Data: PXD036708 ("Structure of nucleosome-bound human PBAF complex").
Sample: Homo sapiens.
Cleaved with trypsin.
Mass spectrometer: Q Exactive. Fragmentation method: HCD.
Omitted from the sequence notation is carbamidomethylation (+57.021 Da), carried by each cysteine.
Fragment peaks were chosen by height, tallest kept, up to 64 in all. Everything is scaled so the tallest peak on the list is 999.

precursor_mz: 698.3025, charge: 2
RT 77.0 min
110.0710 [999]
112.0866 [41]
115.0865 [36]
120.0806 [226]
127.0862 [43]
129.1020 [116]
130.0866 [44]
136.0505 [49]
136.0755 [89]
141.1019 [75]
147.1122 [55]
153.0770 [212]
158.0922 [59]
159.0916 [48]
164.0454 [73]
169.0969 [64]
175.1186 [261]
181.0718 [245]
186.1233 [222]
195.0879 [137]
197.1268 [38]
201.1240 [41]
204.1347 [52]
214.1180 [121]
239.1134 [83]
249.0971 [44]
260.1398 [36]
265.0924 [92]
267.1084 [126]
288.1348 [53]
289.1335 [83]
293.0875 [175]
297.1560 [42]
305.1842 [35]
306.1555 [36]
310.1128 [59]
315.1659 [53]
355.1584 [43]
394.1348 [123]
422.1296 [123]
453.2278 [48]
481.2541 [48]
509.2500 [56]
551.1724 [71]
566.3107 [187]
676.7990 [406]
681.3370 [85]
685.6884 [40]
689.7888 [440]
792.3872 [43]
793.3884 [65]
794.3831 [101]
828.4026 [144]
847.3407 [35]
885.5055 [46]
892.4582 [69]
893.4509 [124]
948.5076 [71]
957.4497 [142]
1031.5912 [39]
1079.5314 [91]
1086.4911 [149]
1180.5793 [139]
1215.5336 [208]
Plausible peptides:
#1 [+43.0058]-HEEEFDLFMR, probability 90%
Modified residues: carbamylation on the N-terminus | Elemental formula: C61H86N16O20S | Theoretical neutral mass: 1394.5925 Da | Precursor mass error: -1.5 ppm | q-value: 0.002 | From protein: SWI/SNF-related matrix-associated actin-dependent regulator of chromatin subfamily A member 4 (SMARCA4, P51532) | Residues: 1309-1318 | Measured neutral mass: 1394.590 Da | Order not fixed by the main ion series: none
Ions assigned:
  175.12 y1 +R
  306.16 y2 +M
  453.23 y3 +F
  566.31 y4 +L
  681.34 y5 +D
  828.40 y6 +F
  957.45 y7 +E
  1086.49 y8 +E
  1215.53 y9 +E
  181.07 b1 +[+43.0058]-H
  310.11 b2 +E
  158.09 y1-NH3
  289.13 y2-NH3
  153.08 a1
  689.79 parent-NH3 2+
  110.07 Imm-H
  112.09 Imm-R-NH3
  120.08 Imm-F